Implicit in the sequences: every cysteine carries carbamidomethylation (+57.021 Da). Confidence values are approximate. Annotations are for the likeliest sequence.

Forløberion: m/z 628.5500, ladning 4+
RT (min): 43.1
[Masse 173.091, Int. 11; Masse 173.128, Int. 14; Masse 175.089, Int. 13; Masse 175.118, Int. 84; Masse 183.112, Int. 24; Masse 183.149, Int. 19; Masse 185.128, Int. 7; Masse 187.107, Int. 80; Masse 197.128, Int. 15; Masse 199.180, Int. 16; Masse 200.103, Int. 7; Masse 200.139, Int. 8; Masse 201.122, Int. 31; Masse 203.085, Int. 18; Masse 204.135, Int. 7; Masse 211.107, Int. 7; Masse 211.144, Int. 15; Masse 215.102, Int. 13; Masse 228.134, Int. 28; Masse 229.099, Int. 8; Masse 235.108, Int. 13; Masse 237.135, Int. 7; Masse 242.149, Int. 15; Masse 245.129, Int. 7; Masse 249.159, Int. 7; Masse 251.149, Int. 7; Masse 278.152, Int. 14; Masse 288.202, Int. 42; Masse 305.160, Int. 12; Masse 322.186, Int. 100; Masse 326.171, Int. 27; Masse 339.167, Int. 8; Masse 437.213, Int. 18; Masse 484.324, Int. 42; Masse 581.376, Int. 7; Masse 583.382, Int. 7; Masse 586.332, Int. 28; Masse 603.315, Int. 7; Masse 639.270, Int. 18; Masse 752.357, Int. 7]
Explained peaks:
175.118,y1 +R
322.186,y2 +F
437.213,y3 +D
639.270,y5 +SD
752.357,y6 +L
215.102,b2 +DV
305.160,y2-NH3
187.107,a2
173.128,internal-LS-CO
183.112,internal-LS-H2O
185.128,internal-AL
200.103,internal-QA
200.139,internal-VQ-CO
201.122,internal-LS
228.134,internal-VQ
251.149,internal-HL
Peptide call: DVQALWTNDHALAWHLSDDFR with an M+1 precursor (confidence 90%)
Modified residues: none | Explained intensity: 56% | Protein: Sushi domain-containing protein 2 (SUSD2, Q9UGT4) | Residues: 262-282 | Order not shown by the fragments: D1-V2, Q3-H15, S17-D18

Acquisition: The biological source of the sample is Homo sapiens. Conditions of this sample: material: urinary exosomes. Digestion: trypsin. Frag. method: HCD.